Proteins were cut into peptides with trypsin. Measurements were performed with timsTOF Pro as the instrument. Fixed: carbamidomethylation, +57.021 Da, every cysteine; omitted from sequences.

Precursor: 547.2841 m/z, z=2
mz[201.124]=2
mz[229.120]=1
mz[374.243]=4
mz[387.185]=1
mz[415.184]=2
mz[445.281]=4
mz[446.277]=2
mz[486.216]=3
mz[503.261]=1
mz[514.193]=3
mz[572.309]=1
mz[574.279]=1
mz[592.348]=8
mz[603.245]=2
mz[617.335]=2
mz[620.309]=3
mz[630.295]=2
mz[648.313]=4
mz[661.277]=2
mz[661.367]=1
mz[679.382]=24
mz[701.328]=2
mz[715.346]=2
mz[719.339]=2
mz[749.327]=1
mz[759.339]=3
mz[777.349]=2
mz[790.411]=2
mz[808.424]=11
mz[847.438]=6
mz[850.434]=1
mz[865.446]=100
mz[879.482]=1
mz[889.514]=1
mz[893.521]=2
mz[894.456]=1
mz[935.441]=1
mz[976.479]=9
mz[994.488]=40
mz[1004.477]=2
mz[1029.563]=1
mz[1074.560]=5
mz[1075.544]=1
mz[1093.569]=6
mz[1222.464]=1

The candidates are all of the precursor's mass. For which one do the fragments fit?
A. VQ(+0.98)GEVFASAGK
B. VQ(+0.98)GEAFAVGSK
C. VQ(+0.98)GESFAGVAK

Result: C, VQ(+0.98)GESFAGVAK. The matched b and y ions number 6 for A, 7 for B and 10 for C.

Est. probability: 0.99
Identified fragments: y4 at 374.243, y5 at 445.281, y6 at 592.348, y7 at 679.382, y8 at 808.424, y9 at 865.446, y10 at 994.488, b2 at 229.120, b4 at 415.184, b8 at 777.349, y7-H2O at 661.367, y8-H2O at 790.411, y9-H2O at 847.438, y10-H2O at 976.479, b8-H2O at 759.339, a2 at 201.124